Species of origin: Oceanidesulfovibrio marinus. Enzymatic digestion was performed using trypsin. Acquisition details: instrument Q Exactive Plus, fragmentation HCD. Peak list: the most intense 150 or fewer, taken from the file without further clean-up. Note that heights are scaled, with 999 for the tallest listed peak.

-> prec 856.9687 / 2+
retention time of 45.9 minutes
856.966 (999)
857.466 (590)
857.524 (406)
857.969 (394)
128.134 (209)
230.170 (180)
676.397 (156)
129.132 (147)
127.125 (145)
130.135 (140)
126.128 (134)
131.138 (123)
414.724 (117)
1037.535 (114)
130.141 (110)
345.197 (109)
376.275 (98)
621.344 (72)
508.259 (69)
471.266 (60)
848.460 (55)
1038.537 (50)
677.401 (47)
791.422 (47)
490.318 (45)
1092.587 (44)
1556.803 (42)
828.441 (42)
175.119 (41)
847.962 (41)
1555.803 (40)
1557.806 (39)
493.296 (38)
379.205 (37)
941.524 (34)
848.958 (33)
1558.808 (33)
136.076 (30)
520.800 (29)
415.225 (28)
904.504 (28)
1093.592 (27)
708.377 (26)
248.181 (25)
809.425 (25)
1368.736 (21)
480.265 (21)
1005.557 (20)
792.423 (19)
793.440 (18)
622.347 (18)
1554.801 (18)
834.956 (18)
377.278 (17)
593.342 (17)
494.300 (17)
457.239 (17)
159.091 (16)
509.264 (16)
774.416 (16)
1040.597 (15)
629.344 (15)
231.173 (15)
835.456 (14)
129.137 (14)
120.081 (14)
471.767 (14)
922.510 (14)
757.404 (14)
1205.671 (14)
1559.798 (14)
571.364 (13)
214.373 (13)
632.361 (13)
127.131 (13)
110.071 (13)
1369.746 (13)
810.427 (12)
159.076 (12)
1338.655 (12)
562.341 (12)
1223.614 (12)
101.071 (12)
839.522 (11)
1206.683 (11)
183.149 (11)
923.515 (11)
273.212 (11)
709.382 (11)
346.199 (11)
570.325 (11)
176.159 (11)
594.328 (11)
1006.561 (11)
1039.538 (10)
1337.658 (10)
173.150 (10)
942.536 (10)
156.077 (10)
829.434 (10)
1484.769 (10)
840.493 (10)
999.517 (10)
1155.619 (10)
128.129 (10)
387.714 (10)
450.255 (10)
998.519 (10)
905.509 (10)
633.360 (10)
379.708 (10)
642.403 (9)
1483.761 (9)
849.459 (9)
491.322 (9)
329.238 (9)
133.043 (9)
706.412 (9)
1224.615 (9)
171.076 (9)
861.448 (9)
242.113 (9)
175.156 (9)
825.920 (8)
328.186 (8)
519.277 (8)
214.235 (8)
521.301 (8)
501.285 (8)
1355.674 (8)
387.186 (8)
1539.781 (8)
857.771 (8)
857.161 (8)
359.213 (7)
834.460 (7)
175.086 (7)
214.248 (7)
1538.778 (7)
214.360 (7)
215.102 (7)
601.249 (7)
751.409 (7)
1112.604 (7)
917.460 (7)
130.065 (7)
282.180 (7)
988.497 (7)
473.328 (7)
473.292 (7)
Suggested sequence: (tmt)-DYLSTLDWNK(tmt)
Chance of being right: 0.99
Alternatives: none found
Modified residues: a TMT 6/10/11-plex tag on the N-terminus and a TMT 6/10/11-plex tag on K10 | Elemental formula: C73[13C]8H123N15[15N]2O23 | Calculated mass: 1711.9187 Da | Intensity explained: 73% | Bonds covered: 9 of 9 | From protein: Phosphoribosylaminoimidazole-succinocarboxamide synthase (purC, A0ABX6NNK1) | Neutral mass: 1711.923 Da | Order not shown by the fragments: none
Fragment annotation: 376.275 y1, 490.318 y2, 676.397 y3, 791.422 y4, 904.504 y5, 1005.557 y6, 1092.587 y7, 1205.671 y8, 1368.736 y9, 345.197 b1, 508.259 b2, 621.344 b3, 708.377 b4, 809.425 b5, 922.510 b6, 1037.535 b7, 1223.614 b8, 1337.658 b9, 473.292 y2-NH3, 594.328 y8-H2O^2, 480.265 a2, 847.962 p-H2O^2, 848.460 p-NH3^2, 856.966 p^2, 136.076 Y immonium, 159.091 W immonium, 230.170 cleaved tag, 126.128 tag reporter, 127.125 tag reporter, 127.131 tag reporter, 128.129 tag reporter, 128.134 tag reporter, 129.132 tag reporter, 129.137 tag reporter, 130.135 tag reporter, 130.141 tag reporter, 131.138 tag reporter, 231.173 cleaved tag iso1, 346.199 b1 iso1, 377.278 y1 iso1, 491.322 y2 iso1, 509.264 b2 iso1, 622.347 b3 iso1, 677.401 y3 iso1, 709.382 b4 iso1, 792.423 y4 iso1, 810.427 b5 iso1, 848.958 p-NH3^2 iso1, 849.459 p-NH3^2 iso2, 857.466 p^2 iso1, 857.969 p^2 iso2, 905.509 y5 iso1, 923.515 b6 iso1, 1006.561 y6 iso1, 1038.537 b7 iso1, 1039.538 b7 iso2, 1093.592 y7 iso1, 1206.683 y8 iso1, 1224.615 b8 iso1, 1338.655 b9 iso1, 1369.746 y9 iso1